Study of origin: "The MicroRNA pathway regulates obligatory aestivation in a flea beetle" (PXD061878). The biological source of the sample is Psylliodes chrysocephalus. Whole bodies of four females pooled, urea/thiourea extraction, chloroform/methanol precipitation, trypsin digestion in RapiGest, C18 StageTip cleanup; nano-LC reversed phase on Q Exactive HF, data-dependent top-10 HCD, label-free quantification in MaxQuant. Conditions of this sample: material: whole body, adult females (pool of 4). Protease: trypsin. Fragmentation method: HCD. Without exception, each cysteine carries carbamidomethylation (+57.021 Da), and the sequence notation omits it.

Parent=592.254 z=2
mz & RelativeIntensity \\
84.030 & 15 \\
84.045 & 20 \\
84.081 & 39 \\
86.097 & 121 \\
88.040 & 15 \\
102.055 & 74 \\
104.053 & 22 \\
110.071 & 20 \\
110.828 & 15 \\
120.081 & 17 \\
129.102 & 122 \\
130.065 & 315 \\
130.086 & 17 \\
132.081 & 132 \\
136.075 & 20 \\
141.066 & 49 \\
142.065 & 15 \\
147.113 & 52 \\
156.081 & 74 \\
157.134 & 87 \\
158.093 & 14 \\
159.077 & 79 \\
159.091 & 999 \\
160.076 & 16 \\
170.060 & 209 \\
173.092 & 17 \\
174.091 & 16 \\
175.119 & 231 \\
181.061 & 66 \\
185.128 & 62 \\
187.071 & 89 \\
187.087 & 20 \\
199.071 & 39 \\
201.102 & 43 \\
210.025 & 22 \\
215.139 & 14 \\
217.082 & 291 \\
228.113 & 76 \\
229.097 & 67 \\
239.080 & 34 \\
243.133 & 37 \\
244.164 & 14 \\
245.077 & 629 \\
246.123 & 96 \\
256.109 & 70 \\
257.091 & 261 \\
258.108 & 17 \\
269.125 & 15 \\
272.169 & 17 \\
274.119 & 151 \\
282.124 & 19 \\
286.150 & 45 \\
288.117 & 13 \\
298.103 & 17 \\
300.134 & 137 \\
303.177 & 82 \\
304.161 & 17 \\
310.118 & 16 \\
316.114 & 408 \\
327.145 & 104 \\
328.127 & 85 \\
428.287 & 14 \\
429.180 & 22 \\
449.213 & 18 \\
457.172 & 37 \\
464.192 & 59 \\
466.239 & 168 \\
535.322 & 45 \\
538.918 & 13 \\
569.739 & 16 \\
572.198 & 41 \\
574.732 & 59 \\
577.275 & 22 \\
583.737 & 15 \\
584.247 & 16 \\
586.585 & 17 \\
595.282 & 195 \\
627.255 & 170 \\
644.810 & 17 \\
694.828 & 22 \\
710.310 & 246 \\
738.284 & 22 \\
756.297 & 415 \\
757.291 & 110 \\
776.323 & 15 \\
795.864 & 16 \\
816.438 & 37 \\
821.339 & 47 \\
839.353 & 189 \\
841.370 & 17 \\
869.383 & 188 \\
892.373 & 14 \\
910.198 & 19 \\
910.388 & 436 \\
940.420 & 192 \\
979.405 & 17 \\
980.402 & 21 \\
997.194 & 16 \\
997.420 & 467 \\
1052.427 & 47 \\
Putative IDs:
1. WSAEDEYQR (0.99)
Elemental formula: C51H70N14O19; Calculated mass: 1182.4942 Da; Share of listed intensity explained: 40%; Bond coverage: 8 of 8; Source protein: Laminin subunit gamma-1 (PSYICH_LOCUS1094, A0A9P0G280); Neutral mass: 1182.493 Da; Order taken from the database: none
Peak annotations: {"imm(E-H2O)": 84.045, "imm(D)": 88.040, "imm(E)": 102.055, "imm(Y)": 136.075, "y(1)-NH3": 158.093, "imm(W)": 159.091, "y(1)": 175.119, "a(2)": 246.123, "b(2)-H2O": 256.109, "b(2)": 274.119, "y(2)-NH3": 286.150, "int. SAE": 288.117, "y(2)": 303.177, "b(3)-H2O": 327.145, "y(3)-NH3": 449.213, "y(3)": 466.239, "y(4)-H2O": 577.275, "prec-NH3²⁺": 583.737, "y(4)": 595.282, "y(5)": 710.310, "y(6)-H2O": 821.339, "y(6)": 839.353, "y(7)-H2O": 892.373, "y(7)": 910.388, "y(8)-H2O": 979.405, "y(8)-NH3": 980.402, "y(8)": 997.420}
Probable second peptide in the scan: DEAIEYCER (2+), giving b(2) 245.077, y(2) 304.161, b(3) 316.114, y(3) 464.192, y(4) 627.255, y(5) 756.297, y(6) 869.383, y(7) 940.420